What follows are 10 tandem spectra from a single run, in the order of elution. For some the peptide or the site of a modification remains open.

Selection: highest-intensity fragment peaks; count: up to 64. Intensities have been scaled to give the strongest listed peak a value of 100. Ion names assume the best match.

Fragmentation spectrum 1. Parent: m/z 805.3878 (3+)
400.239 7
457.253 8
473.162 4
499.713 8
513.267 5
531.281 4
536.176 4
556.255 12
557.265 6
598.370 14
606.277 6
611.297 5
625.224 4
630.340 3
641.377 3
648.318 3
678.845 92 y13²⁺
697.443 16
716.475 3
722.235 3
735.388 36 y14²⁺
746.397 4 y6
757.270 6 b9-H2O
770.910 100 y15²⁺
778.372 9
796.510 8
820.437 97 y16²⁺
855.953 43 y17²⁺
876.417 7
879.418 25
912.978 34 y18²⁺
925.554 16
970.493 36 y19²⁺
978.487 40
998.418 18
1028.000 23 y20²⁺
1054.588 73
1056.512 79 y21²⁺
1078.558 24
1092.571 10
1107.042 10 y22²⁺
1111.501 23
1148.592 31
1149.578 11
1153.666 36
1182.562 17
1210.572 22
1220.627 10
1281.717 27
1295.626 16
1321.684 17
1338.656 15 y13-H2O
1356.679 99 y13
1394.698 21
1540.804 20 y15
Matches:
  GGSTGDDNAVALPAGGRGDEEELVK - uncertain, 40%

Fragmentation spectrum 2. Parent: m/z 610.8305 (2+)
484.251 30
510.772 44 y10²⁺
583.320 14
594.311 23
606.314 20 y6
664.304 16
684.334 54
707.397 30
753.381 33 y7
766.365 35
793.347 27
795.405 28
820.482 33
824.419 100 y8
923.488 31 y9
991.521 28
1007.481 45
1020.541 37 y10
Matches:
  SLPVAFGTETAK - probable, 90%

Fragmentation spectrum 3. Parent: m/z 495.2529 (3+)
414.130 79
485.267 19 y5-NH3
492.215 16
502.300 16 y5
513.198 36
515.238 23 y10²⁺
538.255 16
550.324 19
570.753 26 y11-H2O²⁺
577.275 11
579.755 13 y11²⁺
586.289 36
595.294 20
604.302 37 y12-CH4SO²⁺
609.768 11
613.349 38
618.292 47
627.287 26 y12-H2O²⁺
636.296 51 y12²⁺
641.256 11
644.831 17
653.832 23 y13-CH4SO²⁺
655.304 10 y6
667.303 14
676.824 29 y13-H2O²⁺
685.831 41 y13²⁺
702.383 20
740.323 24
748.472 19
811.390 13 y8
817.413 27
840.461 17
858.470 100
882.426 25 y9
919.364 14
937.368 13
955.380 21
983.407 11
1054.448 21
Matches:
  IVLEM[+15.9949]AGVENALGK plus an aluminium ion in place of three protons (+23.958 Da), site not determined - probable, 90%

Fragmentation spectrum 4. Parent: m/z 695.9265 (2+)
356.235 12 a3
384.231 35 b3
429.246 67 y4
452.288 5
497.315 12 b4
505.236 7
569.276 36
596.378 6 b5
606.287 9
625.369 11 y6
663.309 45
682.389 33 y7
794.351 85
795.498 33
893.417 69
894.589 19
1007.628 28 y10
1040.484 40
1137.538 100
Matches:
  K[+27.9949]NILVIGPVPGQK - probable, 85%

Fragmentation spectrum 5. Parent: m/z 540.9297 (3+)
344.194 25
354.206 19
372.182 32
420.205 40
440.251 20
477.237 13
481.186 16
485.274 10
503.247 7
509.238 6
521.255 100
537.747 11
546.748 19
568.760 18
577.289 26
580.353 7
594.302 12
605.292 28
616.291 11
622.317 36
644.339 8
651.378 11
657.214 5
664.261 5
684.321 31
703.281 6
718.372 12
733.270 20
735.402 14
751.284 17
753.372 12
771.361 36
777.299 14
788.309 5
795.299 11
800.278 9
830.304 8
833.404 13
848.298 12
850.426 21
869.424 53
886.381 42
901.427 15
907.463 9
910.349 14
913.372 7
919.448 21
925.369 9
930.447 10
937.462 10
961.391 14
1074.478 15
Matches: unassigned

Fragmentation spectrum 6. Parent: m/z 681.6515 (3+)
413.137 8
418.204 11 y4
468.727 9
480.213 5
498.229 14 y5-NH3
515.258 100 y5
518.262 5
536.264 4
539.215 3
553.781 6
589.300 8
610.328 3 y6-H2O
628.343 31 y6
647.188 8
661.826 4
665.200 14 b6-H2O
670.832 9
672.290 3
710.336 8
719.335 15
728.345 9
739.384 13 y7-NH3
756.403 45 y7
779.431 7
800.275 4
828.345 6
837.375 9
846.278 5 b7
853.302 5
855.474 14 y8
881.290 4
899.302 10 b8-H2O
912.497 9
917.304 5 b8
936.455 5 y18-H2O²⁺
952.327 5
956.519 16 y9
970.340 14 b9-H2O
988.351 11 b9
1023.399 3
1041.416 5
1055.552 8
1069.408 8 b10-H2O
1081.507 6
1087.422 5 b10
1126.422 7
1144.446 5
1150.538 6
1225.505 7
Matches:
  EEDGIDYAAVTVQLPGGER + an aluminium ion in place of three protons (+23.958 Da) (site open) - probable, 90%

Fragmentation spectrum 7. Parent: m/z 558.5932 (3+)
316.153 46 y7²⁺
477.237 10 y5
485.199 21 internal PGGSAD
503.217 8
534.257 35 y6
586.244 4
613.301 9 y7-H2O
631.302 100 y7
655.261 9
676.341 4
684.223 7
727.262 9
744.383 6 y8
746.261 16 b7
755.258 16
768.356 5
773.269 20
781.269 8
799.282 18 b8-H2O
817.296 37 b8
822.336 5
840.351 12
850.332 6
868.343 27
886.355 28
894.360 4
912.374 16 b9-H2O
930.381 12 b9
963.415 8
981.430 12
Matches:
  DGGTYIDAILPGGSADK + an aluminium ion in place of three protons (+23.958 Da) (site open) - uncertain, 40%

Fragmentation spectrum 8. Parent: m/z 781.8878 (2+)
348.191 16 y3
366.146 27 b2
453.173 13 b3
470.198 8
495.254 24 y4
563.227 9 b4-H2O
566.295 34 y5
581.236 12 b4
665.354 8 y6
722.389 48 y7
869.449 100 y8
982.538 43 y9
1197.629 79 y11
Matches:
  FW[+31.9898]SQIFGVAFSNK - probable, 90%

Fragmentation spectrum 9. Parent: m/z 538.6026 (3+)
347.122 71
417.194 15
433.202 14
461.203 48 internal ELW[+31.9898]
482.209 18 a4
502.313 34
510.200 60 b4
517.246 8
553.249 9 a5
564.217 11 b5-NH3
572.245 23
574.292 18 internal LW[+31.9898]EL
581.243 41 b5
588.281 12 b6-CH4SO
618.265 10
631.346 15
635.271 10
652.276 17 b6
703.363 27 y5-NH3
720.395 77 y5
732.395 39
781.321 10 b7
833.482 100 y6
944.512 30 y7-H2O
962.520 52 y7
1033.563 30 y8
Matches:
  M[+15.9949]AQYAAELW[+31.9898]ELLK - outside chance, 35%

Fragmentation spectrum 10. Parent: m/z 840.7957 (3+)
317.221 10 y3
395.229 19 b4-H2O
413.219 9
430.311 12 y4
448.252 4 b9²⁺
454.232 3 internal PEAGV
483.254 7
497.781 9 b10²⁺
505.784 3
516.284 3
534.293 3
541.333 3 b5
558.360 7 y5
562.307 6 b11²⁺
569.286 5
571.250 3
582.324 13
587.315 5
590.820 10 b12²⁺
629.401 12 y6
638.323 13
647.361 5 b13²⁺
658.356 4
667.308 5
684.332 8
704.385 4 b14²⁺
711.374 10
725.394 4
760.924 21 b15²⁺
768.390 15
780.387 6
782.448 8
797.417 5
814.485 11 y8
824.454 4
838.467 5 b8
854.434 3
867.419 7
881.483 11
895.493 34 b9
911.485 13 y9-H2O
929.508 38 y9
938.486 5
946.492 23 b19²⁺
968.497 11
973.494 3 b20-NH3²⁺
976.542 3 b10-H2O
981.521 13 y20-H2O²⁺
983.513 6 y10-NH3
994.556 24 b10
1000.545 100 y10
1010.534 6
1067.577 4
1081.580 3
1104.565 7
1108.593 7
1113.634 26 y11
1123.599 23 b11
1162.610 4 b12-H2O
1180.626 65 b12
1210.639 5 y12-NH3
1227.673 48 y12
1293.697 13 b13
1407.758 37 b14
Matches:
  [+42.0106]-AVSIKPEAGVEGLNIADNAAQLIGK - uncertain, 40%

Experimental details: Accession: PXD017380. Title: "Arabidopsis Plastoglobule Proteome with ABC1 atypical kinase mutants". organism=Arabidopsis thaliana. Experimental condition: strain: Col-0; time: 2.5 weeks growth; medium: soil, 16 hour photoperiod. The digestion used trypsin. Instrument | Q Exactive.